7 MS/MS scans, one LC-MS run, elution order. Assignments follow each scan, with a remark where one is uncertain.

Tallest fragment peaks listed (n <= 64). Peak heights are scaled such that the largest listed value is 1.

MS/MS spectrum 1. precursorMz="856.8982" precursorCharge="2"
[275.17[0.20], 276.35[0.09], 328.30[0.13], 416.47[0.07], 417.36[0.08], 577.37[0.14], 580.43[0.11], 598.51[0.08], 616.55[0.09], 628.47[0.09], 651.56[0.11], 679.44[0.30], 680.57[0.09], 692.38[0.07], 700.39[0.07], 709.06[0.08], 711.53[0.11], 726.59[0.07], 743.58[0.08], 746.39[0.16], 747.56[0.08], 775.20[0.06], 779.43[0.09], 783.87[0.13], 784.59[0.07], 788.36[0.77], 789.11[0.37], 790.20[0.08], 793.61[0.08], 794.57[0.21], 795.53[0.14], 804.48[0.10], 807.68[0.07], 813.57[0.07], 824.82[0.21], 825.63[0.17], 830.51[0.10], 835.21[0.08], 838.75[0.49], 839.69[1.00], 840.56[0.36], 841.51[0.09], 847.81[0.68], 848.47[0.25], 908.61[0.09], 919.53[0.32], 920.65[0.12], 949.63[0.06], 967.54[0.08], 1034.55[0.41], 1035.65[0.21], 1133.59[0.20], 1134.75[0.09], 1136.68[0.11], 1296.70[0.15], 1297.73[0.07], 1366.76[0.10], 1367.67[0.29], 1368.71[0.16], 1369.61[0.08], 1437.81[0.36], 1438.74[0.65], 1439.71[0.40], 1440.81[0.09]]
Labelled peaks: b2 (275.17); b3-18 (328.30); b4 (417.36); y5 (577.37); b5 (580.43); b6 (679.44); b6+i (680.57); y6 (692.38); y14^2 (788.36); b7 (794.57); b7+i (795.53); precursor-18^2 (847.81); b8 (908.61); y8 (919.53); y8+i (920.65); y9 (1034.55); y9+i (1035.65); y10 (1133.59); y10+i (1134.75); b10 (1136.68); y11 (1296.70); y11+i (1297.73); y12 (1367.67); y12+i (1368.71); b13 (1437.81); y13 (1438.74); y13+i (1439.71)
Peptide matches:
1. HHAAYVN(+0.98)NLN(+0.98)ATEEK (0.85)
2. HHAAYVN(+0.98)N(+0.98)LNATEEK (0.10)
3. HHAAYVNN(+0.98)LN(+0.98)ATEEK (0.05)
Same sequence; the site is what is uncertain.
Monoisotopic mass: 1711.7802 Da
Organism: Mus musculus

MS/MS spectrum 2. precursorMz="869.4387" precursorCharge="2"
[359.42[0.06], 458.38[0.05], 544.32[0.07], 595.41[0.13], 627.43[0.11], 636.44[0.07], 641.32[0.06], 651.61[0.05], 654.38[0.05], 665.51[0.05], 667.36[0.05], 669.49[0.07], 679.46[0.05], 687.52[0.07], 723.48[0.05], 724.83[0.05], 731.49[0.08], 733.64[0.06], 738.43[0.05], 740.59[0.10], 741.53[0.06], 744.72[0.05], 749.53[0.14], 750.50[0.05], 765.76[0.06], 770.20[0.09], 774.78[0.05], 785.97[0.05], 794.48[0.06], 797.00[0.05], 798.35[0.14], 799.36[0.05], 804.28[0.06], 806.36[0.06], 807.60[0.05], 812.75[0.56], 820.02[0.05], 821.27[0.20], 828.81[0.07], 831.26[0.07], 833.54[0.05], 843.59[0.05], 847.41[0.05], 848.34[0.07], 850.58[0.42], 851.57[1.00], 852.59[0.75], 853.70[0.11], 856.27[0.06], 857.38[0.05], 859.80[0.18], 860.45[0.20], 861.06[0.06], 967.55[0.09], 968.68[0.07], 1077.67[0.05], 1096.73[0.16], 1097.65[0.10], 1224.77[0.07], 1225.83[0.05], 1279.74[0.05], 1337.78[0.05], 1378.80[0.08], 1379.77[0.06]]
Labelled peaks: y3 (359.42); y4 (458.38); y5 (595.41); b7 (641.32); y12^2 (669.49); b8 (770.20); y15^2 (798.35); y16^2 (833.54); y8 (852.59); y8+i (853.70); precursor-18^2 (859.80); y9 (967.55); y9+i (968.68); y10 (1096.73); y10+i (1097.65); y11 (1224.77); y11+i (1225.83); b13 (1279.74); y12 (1337.78); b14 (1378.80); b14+i (1379.77)
Peptide matches:
1. AAAGELQEDSGLHVLAR with an M+1 precursor (0.90)
Monoisotopic mass: 1735.8853 Da
Organism: Mus musculus

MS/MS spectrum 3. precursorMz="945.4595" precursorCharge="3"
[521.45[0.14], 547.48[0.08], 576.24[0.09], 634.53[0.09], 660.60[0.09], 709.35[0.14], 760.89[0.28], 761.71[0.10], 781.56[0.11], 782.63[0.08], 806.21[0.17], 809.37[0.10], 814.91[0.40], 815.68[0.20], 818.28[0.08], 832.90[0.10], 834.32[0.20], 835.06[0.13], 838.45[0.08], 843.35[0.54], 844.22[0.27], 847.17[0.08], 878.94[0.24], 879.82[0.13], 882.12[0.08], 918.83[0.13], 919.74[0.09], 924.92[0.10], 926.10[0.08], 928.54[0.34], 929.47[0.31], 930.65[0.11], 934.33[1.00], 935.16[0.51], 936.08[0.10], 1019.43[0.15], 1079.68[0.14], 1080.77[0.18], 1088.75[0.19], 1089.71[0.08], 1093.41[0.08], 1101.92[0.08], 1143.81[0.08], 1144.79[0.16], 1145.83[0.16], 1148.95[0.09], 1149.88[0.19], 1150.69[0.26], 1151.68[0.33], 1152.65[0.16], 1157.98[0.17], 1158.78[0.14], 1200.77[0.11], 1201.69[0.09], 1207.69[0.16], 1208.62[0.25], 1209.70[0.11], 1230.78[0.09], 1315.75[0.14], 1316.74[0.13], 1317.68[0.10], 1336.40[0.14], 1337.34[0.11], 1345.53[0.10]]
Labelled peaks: y4 (521.45); b6 (547.48); y5 (634.53); b7 (660.60); y6 (781.56); b17^2 (818.28); y15^2 (843.35); y7 (928.54); b11 (1079.68); y9 (1143.81); y21^2 (1144.79); b12 (1150.69); b23^2 (1157.98); y10 (1200.77); y10+i (1201.69); b13 (1207.69); y11 (1315.75); y11+i (1316.74)
Peptide matches:
1. HVGPGVLSM(+15.99)ANAGPNTN(+0.98)GSQFFIC(+57.02)TIK (0.75)
2. HVGPGVLSM(+15.99)AN(+0.98)AGPNTNGSQFFIC(+57.02)TIK (0.10)
3. HVGPGVLSM(+15.99)ANAGPN(+0.98)TNGSQFFIC(+57.02)TIK (0.05)
Same sequence; the site is what is uncertain.
Organism: Mus musculus

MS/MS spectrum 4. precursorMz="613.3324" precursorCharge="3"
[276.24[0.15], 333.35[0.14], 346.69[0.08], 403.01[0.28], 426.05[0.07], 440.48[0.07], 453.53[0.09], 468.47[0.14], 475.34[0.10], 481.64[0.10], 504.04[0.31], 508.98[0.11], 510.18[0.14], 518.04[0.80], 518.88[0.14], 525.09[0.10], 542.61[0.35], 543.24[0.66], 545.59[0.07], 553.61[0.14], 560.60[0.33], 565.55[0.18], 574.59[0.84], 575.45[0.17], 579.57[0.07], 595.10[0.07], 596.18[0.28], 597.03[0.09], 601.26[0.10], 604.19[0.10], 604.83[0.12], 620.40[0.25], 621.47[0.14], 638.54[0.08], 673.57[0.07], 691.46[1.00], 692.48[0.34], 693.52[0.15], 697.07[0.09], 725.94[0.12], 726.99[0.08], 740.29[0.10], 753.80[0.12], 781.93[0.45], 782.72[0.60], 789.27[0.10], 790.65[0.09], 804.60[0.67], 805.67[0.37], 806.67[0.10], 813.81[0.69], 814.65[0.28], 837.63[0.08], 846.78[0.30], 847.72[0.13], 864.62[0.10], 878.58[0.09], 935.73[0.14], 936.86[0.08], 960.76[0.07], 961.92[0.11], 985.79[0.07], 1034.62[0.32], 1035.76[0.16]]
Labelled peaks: y2 (276.24); y3 (333.35); y7^2 (403.01); b10^2 (468.47); b11-18^2 (508.98); b11^2 (518.04); b12^2 (574.59); b6 (579.57); y5 (620.40); y5+i (621.47); y6-18 (673.57); y6 (691.46); y6+i (692.48); b14^2 (697.07); b15^2 (753.80); b16^2 (781.93); y7 (804.60); y7+i (805.67); b17-18^2 (837.63); b17^2 (846.78); b9 (878.58); b10 (935.73); b10+i (936.86); y9 (960.76); b11 (1034.62); b11+i (1035.76)
Peptide matches:
1. VSHALAEGLGVIAC(+71.04)IGEK (0.90)
Monoisotopic mass: 1836.9768 Da
Organism: Mus musculus

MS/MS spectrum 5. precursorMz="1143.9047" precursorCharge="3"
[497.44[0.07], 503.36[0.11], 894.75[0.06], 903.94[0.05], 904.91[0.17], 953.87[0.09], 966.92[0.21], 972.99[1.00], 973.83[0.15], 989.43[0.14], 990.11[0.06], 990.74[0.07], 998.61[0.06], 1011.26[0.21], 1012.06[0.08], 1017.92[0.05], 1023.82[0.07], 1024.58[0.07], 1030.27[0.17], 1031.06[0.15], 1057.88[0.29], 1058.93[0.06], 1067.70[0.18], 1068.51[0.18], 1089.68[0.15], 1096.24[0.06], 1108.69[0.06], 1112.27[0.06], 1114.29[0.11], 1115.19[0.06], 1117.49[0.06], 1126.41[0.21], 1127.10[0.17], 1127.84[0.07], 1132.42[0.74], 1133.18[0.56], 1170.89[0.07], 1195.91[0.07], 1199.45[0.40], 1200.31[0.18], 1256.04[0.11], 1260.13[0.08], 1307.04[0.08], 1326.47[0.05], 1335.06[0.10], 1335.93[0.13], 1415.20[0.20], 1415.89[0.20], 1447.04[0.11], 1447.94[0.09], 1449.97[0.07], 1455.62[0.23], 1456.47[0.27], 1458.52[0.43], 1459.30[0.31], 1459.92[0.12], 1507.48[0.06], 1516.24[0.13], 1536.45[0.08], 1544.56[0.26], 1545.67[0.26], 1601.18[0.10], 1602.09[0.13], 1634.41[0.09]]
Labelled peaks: y5 (503.36); y16^2 or b18^2 (904.91); y27^3 (972.99); y18^2 (989.43); y19^2 or b30^3 (1057.88); y30^3 (1067.70); y22^2 (1199.45); y23^2 (1256.04); y24^2 (1307.04); y25^2 (1335.06); y26^2 (1415.20); y27^2 (1458.52); y28^2 (1516.24); b29^2 (1536.45); y29^2 (1544.56); y30^2 (1601.18)
Peptide matches:
1. QTIGNSC(+57.02)GTIGLIHAVANN(+0.98)QDKLEFEDGSVLK (0.45)
2. QTIGNSC(+57.02)GTIGLIHAVAN(+0.98)NQDKLEFEDGSVLK (0.30)
3. QTIGNSC(+57.02)GTIGLIHAVANNQ(+0.98)DKLEFEDGSVLK (0.10)
Same sequence; the site is what is uncertain.
Organism: Mus musculus

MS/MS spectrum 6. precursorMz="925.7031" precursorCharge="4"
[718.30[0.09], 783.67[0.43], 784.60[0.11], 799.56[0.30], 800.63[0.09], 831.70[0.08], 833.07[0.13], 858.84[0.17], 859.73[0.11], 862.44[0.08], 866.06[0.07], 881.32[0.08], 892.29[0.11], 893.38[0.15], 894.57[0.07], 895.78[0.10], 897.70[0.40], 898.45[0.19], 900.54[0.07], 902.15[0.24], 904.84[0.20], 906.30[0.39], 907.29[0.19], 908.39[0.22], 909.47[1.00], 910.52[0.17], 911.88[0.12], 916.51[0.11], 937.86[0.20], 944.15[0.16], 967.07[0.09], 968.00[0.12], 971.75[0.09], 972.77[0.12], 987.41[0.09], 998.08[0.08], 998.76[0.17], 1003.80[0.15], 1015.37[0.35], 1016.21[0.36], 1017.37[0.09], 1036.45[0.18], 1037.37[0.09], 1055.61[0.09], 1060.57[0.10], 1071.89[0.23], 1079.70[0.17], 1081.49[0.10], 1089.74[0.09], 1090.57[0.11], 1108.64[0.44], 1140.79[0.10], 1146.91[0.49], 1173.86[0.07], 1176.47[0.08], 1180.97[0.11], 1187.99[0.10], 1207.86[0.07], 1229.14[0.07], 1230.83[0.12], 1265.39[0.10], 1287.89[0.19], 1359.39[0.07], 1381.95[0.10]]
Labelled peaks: y14^2 (783.67); y7 (799.56); y7+i (800.63); y15^2 (833.07); y23^3 (866.06); y16^2 (906.30); b17^2 (944.15); y18^2 or y26^3 (1003.80); b30^3 (1108.64); y10 (1140.79); b22^2 (1229.14); b25^2 (1381.95)
Peptide matches:
1. MLDSGADYLHLDVM(+15.99)DGHFVPNITFGHPVVESLR with an M+2 precursor (0.55)
2. M(+15.99)LDSGADYLHLDVMDGHFVPNITFGHPVVESLR with an M+2 precursor (0.30)
Same sequence; the site is what is uncertain.
Organism: Mus musculus

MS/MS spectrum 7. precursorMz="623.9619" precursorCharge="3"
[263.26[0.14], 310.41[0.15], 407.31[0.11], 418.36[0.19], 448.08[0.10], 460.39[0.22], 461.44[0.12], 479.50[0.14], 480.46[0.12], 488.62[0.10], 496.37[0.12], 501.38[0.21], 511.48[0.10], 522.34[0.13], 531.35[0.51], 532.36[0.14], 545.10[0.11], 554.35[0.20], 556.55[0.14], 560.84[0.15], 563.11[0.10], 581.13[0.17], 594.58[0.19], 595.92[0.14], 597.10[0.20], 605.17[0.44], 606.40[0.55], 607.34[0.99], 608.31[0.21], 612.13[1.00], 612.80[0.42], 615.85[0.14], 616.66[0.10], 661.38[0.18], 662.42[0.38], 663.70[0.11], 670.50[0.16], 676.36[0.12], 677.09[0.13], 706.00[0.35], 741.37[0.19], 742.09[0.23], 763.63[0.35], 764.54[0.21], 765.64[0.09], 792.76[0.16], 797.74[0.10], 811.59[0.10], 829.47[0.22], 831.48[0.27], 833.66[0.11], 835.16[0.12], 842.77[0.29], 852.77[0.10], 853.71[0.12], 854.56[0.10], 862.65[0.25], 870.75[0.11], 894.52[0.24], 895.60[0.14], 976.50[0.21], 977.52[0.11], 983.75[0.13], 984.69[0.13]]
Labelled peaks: y8^2 (448.08); y4 (460.39); b5 (501.38); y5 (531.35); y5+i (532.36); b10^2 (554.35); b11^2 (605.17); y6 (662.42); b12^2 (670.50); b13^2 (706.00); b14^2 or b7-17 (741.37); y7 (763.63); y7+i (764.54); b8 (829.47); b16^2 (862.65); y8 (894.52); y8+i (895.60); b9 (976.50); b9+i (977.52)
Peptide matches:
1. NATN(+0.98)VEQAFMTMAAEIK (0.50)
2. N(+0.98)ATNVEQAFMTMAAEIK (0.35)
3. NATNVEQ(+0.98)AFMTMAAEIK (0.10)
Same sequence; the site is what is uncertain.
Organism: Mus musculus

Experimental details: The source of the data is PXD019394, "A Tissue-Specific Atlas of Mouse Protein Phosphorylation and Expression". The sample is from Mus musculus. Tissue protein extracts separated by SDS-PAGE (65 µg), gel slices digested in-gel with trypsin; phosphopeptides enriched by SCX fractionation and IMAC; LC-MS/MS on LTQ-Velos-Orbitrap. The sample: run type: fraction series; material: brain; extract: whole proteome, in-gel tryptic digest; fraction: 11. Protease used: trypsin. Fragmentation was done with CID. The fragment scans are low resolution (about ±0.5 m/z).